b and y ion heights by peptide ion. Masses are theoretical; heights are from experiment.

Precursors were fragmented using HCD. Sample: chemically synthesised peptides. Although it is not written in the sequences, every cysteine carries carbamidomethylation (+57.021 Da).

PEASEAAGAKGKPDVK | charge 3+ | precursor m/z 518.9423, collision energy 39
246.181:100 = y2
227.103:62 = b2
147.113:50 = y1
458.261:34 = y4
899.531:31 = y9
643.377:28 = y6
664.862:26 = y14^2+
298.140:22 = b3
970.568:19 = y10
729.383:18 = y15^2+
771.472:13 = y7
585.251:12 = b6
521.306:12 = y11^2+
385.172:11 = b4
629.344:9 = y13^2+
485.788:8 = y10^2+
1041.605:8 = y11
514.214:7 = b5
655.323:6 = b14^2+
585.828:6 = y12^2+

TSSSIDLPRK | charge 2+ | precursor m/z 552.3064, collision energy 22
513.351:100 = y4
458.267:96 = y8^2+
628.378:91 = y5
591.262:63 = b6
915.526:51 = y8
400.267:44 = y3
189.087:35 = b2
501.783:33 = y9^2+
741.462:27 = y6
828.494:26 = y7
479.254:16 = b9^2+
363.151:13 = b4
476.235:12 = b5
414.751:11 = y7^2+
276.119:6 = b3
371.235:5 = y6^2+
704.346:5 = b7
147.113:5 = y1
1002.558:2 = y9
303.214:2 = y2

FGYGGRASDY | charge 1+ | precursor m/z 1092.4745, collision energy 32
911.401:100 = b9
638.305:15 = b6
796.374:5 = b8
888.385:3 = y8
611.278:2 = y5
709.342:2 = b7
725.321:2 = y7
425.182:1 = b4
368.160:1 = b3